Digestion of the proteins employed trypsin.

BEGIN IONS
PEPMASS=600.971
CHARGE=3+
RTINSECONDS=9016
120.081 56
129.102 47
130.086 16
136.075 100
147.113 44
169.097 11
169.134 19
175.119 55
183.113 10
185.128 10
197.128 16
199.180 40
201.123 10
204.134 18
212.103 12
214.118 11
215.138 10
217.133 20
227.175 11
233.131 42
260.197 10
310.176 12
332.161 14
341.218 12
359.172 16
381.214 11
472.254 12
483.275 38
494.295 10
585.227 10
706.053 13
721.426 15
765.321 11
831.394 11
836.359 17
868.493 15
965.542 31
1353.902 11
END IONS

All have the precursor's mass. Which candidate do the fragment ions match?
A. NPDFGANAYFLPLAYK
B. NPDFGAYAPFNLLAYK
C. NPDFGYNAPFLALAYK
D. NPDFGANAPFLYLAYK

B (NPDFGAYAPFNLLAYK). The b and y ions that match come to 5 for A, 11 for B, 5 for C and 5 for D.

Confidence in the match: 0.99
Annotation:
m/z 136.08: Y immonium
m/z 120.08: F immonium
m/z 129.10: y1-H2O
m/z 147.11: y1
m/z 199.18: int LL-CO
m/z 483.28: y8(2+)
m/z 965.54: y8
m/z 836.36: b8
m/z 130.09: y1-NH3
m/z 359.17: int PFN
m/z 868.49: y7
m/z 721.43: y6
m/z 332.16: int YAP
m/z 472.25: int PFNL
m/z 212.10: b2
m/z 341.22: int NLL
m/z 310.18: y2
m/z 169.10: int AP
m/z 381.21: y3
m/z 227.18: int LL
m/z 765.32: b7
m/z 585.23: b6-NH3
m/z 185.13: int LA
m/z 494.30: y4